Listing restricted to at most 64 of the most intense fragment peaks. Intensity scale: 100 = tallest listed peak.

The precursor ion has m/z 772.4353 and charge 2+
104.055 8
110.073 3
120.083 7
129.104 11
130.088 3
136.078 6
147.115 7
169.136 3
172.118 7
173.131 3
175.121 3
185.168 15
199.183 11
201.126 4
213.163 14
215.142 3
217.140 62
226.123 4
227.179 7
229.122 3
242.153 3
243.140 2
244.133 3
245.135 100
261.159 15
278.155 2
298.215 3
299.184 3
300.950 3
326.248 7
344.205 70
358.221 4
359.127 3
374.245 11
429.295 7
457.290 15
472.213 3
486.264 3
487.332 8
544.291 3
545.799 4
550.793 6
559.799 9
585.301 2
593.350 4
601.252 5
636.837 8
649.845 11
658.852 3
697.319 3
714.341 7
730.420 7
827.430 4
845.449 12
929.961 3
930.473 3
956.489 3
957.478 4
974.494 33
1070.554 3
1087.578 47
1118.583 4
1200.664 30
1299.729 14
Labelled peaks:
- 104.055: imm(M)
- 129.104: y1-18
- 130.088: y1-17
- 147.115: y1
- 185.168: int. LV-28
- 199.183: int. II-28
- 213.163: int. LV
- 217.140: a2
- 227.179: int. II
- 244.133: y2-17
- 245.135: b2
- 261.159: y2
- 326.248: int. LVI
- 344.205: b3
- 359.127: int. EDN
- 374.245: y3
- 429.295: a4
- 457.290: b4
- 472.213: int. IEDN
- 487.332: y4
- 544.291: y9^2
- 730.420: y6
- 827.430: y7-18
- 845.449: y7
- 956.489: y8-18
- 974.494: y8
- 1070.554: y9-17
- 1087.578: y9
- 1200.664: y10
- 1299.729: y11
Shortlist:
1) MLVIIEDNELLNK	99%
Modifications: none
Error: +15.1 ppm
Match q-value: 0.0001
Protein match: Cof-type HAD-IIB family hydrolase (BTBSAS_90003, A0A1D2LPH8)
Position in protein: 162-174
Order not fixed by the main ion series: M1-L2, N8-E9

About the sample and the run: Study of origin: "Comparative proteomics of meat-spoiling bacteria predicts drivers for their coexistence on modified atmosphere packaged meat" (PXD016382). Five meat-spoiling bacteria (Brochothrix thermosphacta and four lactic acid bacteria of the genera Carnobacterium and Leuconostoc) were grown in a meat simulation medium under constant aeration with air, 100% N2, 30% CO2/70% O2 or 30% CO2/70% N2. The study asks how oxygen and carbon dioxide reshape each species' proteome, using label-free quantitative proteomics of exponential-phase cells from triplicate cultures. The protease here was trypsin. Measured on Q Exactive HF-X (HCD).